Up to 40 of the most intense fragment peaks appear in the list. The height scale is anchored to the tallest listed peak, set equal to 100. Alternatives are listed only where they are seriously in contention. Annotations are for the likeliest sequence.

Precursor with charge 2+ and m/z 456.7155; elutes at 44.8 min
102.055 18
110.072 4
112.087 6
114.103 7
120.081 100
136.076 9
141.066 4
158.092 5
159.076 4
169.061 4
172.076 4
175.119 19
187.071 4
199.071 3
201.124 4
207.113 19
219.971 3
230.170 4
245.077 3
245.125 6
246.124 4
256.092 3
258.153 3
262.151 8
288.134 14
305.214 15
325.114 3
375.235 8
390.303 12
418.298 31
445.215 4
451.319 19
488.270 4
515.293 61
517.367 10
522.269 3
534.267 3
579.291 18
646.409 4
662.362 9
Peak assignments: y(1) (175.119) | y(2) (262.151) | y(3) (375.235) | y(4) (522.269) | y(5) (579.291) | b(2) (187.071) | y(1)-NH3 (158.092) | y(2)-NH3 (245.125) | y(5)-CH4SO (515.293) | y(6)-CH4SO (662.362) | b(2)-H2O (169.061) | a(2) (159.076) | immonium R-NH3 (112.087) | immonium F (120.081)
Sequences that fit: {"(+42.01)-GSFGM(+15.99)LSR": 0.99}
Mods: acetylation on the N-terminus and oxidation on M5
Chemical formula: C38H61N11O13S
Backbone bonds with an ion: 6 of 7
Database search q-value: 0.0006
Order not shown by the fragments: G1-S2

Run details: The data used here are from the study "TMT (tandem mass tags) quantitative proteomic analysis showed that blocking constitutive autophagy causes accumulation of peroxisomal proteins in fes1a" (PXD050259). Sample species: Arabidopsis thaliana. Recorded for this sample: material: seedlings; medium: MS solid medium. Proteins were cut into peptides with trypsin. Acquisition details: instrument Q Exactive HF, fragmentation HCD.